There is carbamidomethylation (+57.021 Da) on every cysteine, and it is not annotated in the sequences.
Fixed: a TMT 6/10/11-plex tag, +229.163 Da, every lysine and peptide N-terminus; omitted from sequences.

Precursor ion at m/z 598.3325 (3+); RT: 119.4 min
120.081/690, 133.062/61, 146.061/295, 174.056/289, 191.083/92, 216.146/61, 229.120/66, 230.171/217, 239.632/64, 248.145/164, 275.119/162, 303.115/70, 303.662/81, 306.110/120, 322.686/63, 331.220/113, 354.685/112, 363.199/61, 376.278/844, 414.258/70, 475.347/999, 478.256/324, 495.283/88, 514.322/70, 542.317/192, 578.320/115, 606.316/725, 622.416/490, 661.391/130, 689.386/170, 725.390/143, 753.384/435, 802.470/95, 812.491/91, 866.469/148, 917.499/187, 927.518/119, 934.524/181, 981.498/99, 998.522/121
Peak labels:
ion	m/z
y1	376.28
y2	475.35
y3	622.42
y4	812.49
y5	927.52
b1	331.22
b2	478.26
b3	606.32
b4	753.38
b5	866.47
b6	981.50
b2-CH4SO	414.26
b3-CH4SO	542.32
b4-CH4SO	689.39
b5-CH4SO	802.47
b6-CH4SO	917.50
a3	578.32
a4	725.39
int. LD	229.12
int. DW(kyn)	306.11
imm(F)	120.08
whole tag	230.17
Best match: TM(ox)QFLDW(kyn)FVK 0.90
Mods: oxidation on M2 and oxidation to kynurenine on W7; Molecular formula: C79[13C]8H131N15[15N]2O21S; Theoretical neutral mass: 1791.9635 Da; Precursor error: +6.8 ppm; Intensity explained: 75%; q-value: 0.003; From protein: Ferritin (Dhaf_2260, B8FST0); Residues: 116-125

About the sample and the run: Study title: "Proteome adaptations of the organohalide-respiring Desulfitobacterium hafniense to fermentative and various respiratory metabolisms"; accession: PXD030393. The sample is from Desulfitobacterium hafniense DCB-2. Protein digestion was performed with trypsin. Run on Orbitrap Fusion Lumos, fragmented with HCD.